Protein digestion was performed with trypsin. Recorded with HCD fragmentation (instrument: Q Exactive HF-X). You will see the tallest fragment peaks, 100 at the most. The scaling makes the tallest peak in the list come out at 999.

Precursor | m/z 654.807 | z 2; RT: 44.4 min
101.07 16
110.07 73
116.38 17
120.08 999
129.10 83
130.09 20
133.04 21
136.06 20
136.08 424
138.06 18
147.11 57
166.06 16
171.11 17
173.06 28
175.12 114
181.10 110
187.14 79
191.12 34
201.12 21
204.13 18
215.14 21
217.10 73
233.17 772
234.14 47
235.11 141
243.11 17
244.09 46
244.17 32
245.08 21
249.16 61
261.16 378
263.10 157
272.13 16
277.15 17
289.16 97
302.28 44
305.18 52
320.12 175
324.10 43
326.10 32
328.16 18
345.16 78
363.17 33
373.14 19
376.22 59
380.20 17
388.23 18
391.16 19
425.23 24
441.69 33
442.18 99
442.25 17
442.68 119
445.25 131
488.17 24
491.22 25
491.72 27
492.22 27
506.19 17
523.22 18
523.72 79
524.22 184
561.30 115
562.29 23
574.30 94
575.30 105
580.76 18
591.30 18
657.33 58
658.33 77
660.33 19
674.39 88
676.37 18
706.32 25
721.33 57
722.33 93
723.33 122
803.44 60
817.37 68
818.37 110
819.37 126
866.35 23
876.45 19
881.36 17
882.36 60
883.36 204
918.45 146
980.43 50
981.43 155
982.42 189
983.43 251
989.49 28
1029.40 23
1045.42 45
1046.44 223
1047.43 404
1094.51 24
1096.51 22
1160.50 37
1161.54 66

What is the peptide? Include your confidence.
FDGADEINAAASK [0.99]

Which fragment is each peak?
imm(F) at 120.08, y1-H2O at 129.10, y1-NH3 at 130.09, y1 at 147.11, y2 at 234.14, a2 at 235.11, DGA internal at 244.09, b2 at 263.10, y3 at 305.18, b3 at 320.12, NAAA internal at 328.16, a4 at 363.17, y4 at 376.22, b4 at 391.16, b5-H2O at 488.17, b5 at 506.19, y6 at 561.30, y7 at 674.39, y8 at 803.44, y9 at 918.45, y10 at 989.49, y12 at 1161.54

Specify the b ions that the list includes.
b2, b3, b4 and b5.

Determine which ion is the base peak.
The peak at m/z 120.08 comes from imm(F), that is, the immonium ion of phenylalanine.

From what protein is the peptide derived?
NAD(P)-binding domain-containing protein (Esi_0008_0138, D7G711), residues 328 to 340.